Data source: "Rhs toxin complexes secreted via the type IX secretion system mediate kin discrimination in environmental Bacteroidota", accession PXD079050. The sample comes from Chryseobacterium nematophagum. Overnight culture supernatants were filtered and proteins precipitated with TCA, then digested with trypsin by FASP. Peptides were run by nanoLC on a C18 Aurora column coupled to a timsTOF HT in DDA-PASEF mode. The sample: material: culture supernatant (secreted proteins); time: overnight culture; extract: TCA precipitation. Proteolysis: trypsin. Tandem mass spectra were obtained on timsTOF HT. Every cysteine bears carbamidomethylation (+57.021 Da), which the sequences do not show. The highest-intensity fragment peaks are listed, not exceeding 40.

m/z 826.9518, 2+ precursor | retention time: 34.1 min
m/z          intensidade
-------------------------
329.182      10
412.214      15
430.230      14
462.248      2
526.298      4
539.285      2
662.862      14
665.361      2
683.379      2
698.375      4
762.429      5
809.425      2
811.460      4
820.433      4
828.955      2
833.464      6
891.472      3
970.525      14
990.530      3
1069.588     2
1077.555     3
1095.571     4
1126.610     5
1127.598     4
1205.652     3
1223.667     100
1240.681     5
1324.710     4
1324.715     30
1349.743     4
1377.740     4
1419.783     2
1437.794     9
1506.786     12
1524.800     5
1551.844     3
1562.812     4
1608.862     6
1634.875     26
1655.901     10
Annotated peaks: 329.182 b3, 412.214 b4-H2O, 430.230 b4, 462.248 internal-PGVHA, 526.298 y4, 662.862 y12 2+, 665.361 b7-H2O, 683.379 b7, 762.429 y6, 820.433 b8, 833.464 y7, 891.472 b9, 970.525 y8, 990.530 b10, 1069.588 y9, 1126.610 y10, 1127.598 b11, 1205.652 y11-H2O, 1223.667 y11, 1240.681 b12, 1324.710 y12, 1349.743 a13, 1377.740 b13, 1419.783 y13-H2O, 1437.794 y13, 1506.786 b14, 1551.844 y14
Plausible peptides:
1) TNLTPGVHAVHIHEK (prob. 0.99)
Molecular formula: C73H117N23O21 | Error: +5.8 ppm | Species: Chryseobacterium nematophagum | Neutral mass: 1651.889 Da | Order not shown by the fragments: none